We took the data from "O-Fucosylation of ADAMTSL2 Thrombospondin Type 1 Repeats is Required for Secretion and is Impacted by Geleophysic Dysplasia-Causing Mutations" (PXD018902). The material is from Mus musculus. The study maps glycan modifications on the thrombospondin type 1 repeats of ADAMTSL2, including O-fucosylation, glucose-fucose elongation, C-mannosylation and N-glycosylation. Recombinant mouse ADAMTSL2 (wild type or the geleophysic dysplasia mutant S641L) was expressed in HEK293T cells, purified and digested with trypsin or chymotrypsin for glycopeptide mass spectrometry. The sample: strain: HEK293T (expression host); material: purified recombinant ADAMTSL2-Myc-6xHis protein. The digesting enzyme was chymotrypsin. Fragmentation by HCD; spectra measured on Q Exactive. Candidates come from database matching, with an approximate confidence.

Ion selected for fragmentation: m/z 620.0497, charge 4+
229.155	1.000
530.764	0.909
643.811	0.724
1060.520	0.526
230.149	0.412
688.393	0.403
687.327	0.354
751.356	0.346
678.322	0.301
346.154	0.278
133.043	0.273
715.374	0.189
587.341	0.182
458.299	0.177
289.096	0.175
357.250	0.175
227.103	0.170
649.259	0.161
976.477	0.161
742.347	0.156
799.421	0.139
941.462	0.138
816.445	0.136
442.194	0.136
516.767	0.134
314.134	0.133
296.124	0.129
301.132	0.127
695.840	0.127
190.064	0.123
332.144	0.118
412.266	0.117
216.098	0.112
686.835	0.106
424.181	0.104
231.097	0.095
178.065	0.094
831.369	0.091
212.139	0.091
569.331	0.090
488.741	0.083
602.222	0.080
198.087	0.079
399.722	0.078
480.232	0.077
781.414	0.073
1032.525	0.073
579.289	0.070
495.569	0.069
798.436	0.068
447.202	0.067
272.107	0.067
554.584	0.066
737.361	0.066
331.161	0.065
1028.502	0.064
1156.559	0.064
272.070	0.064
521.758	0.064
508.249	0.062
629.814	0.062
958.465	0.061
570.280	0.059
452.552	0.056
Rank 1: [Carbamidomethyl]-C[Carbamidomethyl]KTSDGRVVPESQC[Carbamidomethyl]QTETKPL, tentative; or C[Carbamidomethyl]K[Carbamidomethyl]TSDGRVVPESQC[Carbamidomethyl]QTETKPL, doubtful
Localization is not certain.
Protein: ADAMTS-like protein 2 (Adamtsl2, Q7TSK7)
Location: 770-790
Taxon: Mus musculus
Ion assignments for the leading candidate: 133.043 is imm C(cam), 190.064 is a1, 198.087 is SQ-H2O internal, 212.139 is KT-H2O internal, 216.098 is SQ internal, 227.103 is PE internal, 229.155 is y2, 230.149 is KT internal, 231.097 is TE internal, 289.096 is QC[Carbamidomethyl] internal, 296.124 is PES-H2O internal, 314.134 is PES internal, 332.144 is TET internal, 346.154 is b2, 357.250 is y3, 399.722 is y7-H2O++, 412.266 is GRVV internal, 442.194 is PESQ internal, 447.202 is b3, 458.299 is y4, 480.232 is y8-NH3++, 488.741 is y8++, 521.758 is b9-H2O++, 530.764 is b9++, 554.584 is b14+++, 569.331 is y5-H2O, 570.280 is b10-H2O++, 579.289 is b10++, 587.341 is y5, 602.222 is PESQC[Carbamidomethyl] internal, 643.811 is b11++, 649.259 is b5, 678.322 is b12-H2O++, 687.327 is b12++, 688.393 is y6, 742.347 is b13-H2O++, 751.356 is b13++, 798.436 is y7-H2O, 799.421 is y7-NH3, 816.445 is y7, 831.369 is b14++, 958.465 is y8-H2O, 976.477 is y8, 1032.525 is a9, 1060.520 is b9